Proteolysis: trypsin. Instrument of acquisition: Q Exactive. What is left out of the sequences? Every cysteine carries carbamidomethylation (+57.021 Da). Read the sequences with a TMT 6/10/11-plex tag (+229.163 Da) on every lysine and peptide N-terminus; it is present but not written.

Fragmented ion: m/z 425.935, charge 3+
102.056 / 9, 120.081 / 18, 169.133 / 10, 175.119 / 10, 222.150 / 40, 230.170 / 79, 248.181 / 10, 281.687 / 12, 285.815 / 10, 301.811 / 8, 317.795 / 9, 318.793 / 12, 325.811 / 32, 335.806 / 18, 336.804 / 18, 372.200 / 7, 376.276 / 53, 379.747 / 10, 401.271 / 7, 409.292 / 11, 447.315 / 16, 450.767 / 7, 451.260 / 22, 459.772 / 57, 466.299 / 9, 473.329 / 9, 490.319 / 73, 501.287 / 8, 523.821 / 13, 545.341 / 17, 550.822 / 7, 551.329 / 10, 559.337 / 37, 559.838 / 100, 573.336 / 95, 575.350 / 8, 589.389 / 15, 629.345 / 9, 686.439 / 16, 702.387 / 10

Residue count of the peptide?
7 residues.

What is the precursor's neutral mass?
That works out to 1274.783 Da: (m/z − 1.00728) × 3.

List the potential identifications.
GRFPVNK (0.98)

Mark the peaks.
376.28,y1+
490.32,y2+
589.39,y3+
686.44,y4+
222.15,b2++
450.77,b6++
573.34,b3-NH3+
120.08,imm(F)
230.17,tag ion